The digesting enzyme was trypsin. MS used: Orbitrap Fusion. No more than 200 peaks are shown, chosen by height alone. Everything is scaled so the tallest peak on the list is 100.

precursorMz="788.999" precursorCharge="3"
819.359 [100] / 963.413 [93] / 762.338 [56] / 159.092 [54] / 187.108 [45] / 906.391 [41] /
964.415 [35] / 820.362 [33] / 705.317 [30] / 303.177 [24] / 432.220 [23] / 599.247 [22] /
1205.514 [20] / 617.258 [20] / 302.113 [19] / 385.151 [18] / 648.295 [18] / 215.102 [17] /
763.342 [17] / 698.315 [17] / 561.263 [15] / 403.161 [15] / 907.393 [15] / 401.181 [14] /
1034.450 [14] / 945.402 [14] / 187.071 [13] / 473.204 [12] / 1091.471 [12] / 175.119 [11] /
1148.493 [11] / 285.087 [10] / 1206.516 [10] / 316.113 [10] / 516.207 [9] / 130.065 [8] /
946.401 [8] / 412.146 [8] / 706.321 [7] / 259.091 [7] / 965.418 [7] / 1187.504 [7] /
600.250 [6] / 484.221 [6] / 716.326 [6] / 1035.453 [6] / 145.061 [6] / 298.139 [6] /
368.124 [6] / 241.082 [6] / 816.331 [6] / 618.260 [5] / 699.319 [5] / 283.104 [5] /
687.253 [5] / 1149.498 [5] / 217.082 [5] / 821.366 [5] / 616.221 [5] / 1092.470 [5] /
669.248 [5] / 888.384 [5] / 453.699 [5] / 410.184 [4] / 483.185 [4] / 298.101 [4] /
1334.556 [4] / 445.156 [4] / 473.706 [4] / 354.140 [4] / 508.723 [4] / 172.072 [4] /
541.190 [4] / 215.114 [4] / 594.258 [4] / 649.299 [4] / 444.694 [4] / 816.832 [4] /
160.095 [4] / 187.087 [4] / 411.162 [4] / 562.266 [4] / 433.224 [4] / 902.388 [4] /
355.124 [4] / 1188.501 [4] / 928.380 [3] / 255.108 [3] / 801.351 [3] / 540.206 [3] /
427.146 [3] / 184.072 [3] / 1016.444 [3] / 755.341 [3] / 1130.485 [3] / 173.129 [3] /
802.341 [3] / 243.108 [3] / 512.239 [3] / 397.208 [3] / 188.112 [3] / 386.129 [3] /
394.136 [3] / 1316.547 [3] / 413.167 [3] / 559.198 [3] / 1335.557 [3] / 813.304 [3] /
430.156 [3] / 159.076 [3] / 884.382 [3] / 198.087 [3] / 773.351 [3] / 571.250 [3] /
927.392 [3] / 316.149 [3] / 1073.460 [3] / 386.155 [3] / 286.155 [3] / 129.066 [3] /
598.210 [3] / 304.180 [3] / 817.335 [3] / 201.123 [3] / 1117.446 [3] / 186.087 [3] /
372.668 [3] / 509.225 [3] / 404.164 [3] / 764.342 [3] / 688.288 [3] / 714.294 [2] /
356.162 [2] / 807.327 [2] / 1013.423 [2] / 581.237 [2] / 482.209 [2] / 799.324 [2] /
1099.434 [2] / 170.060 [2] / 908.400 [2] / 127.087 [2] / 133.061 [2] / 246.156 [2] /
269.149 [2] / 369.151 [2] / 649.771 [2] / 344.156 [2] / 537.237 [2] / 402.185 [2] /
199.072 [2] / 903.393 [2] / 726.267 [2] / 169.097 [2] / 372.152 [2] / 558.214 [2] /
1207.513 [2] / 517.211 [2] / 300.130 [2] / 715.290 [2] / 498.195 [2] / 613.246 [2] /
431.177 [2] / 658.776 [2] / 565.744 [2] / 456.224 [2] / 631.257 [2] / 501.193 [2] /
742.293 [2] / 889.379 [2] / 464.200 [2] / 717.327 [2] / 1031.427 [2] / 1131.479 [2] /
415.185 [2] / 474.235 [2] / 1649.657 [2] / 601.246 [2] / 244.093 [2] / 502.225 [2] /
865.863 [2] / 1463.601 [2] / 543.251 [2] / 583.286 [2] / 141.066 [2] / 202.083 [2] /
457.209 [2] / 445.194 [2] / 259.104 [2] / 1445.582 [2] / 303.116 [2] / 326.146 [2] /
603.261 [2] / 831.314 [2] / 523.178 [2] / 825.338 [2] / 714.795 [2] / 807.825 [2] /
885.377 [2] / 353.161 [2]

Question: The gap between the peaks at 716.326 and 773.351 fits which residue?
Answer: Gap 57.025: glycine (G), residue mass 57.021.

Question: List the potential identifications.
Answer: {"DVWDTVGEEEGGGAGSGGGSEEGAR": 0.99}

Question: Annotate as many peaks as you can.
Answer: y9 (819.359) | y11 (963.413) | y8 (762.338) | Imm-W (159.092) | a2 (187.108) | y10 (906.391) | y11 13C (964.415) | y9 13C (820.362) | y7 (705.317) | y3 (303.177) | y4 (432.220) | b5-H2O (599.247) | y15 (1205.514) | b5 (617.258) | int WD (302.113) | int WDT-H2O (385.151) | y6 (648.295) | b2 (215.102) | y8 13C (763.342) | b6-H2O (698.315) | y5 (561.263) | int WDT (403.161) | y10 13C (907.393) | b3 (401.181) | y12 (1034.450) | y11-H2O (945.402) | int GE (187.071) | y11-H2O^2 (473.204) | y13 (1091.471) | y1 (175.119) | y14 (1148.493) | y15 13C (1206.516) | int GEE (316.113) | b4 (516.207) | y11-H2O 13C (946.401) | y7 13C (706.321) | int EE (259.091) | y11 13C2 (965.418) | y15-H2O (1187.504) | b5-H2O 13C (600.250) | b6 (716.326) | y12 13C (1035.453) | int GS (145.061) | int DTV-H2O (298.139) | int EE-H2O (241.082) | y19-H2O^2 (816.331) | b5 13C (618.260) | b6-H2O 13C (699.319) | y14 13C (1149.498) | int DT (217.082) | y9 13C2 (821.366) | y13 13C (1092.470) | y10-H2O (888.384) | y10^2 (453.699) | y9^2 (410.184) | int GEE-H2O (298.101) | y16 (1334.556) | int GEEE (445.156) | y11-H2O^2 13C (473.706) | y12-H2O^2 (508.723) | int GGG (172.072) | y15-H2O^2 (594.258) | y6 13C (649.299) | y10-H2O^2 (444.694) | y19-H2O^2 13C (816.832) | Imm-W 13C (160.095) | y5 13C (562.266) | y4 13C (433.224) | b8 (902.388) | y15-H2O 13C (1188.501) | y9-H2O (801.351) | int GSG-H2O (184.072) | y12-H2O (1016.444) | b7-H2O (755.341) | y14-H2O (1130.485) | int TV-CO (173.129) | int GGGA (243.108) | a2 13C (188.112) | y16-H2O (1316.547) | y16 13C (1335.557) | int GE-CO (159.076) | b8-H2O (884.382) | b7 (773.351) | int DTV (316.149) | y13-H2O (1073.460) | int WDT-H2O 13C (386.155) | int VW (286.155) | int GA (129.066) | y3 13C (304.180) | y19-H2O^2 13C2 (817.335) | int TV (201.123) | int GGA (186.087) | y8-H2O^2 (372.668) | y12-H2O^2 13C (509.225) | int WDT 13C (404.164) | y8 13C2 (764.342) | y7-NH3 (688.288) | b9-H2O (1013.423) | y11^2 (482.209) | y10 13C2 (908.400) | y2 (246.156) | y7-H2O^2 (344.156) | y13-H2O^2 (537.237) | b3 13C (402.185) | int DT-H2O (199.072) | b8 13C (903.393) | y15 13C2 (1207.513) | b4 13C (517.211) | b4-H2O (498.195) | y16-H2O^2 (658.776) | y14-H2O^2 (565.744) | b6 13C (717.327) | b9 (1031.427) | y14-H2O 13C (1131.479) | int VGEE (415.185) | y19 (1649.657) | int EGG (244.093) | y20-H2O^2 (865.863) | y17 (1463.601) | y5-H2O (543.251) | int GSG (202.083) | y10-H2O^2 13C (445.194) | int GSGG (259.104) | y17-H2O (1445.582) | int WD 13C (303.116) | y15^2 (603.261) | y19^2 (825.338) | y7^2 (353.161)

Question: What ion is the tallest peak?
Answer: m/z 819.359 corresponds to y9, i.e. the last 9 residues (GGGSEEGAR), charge 1+.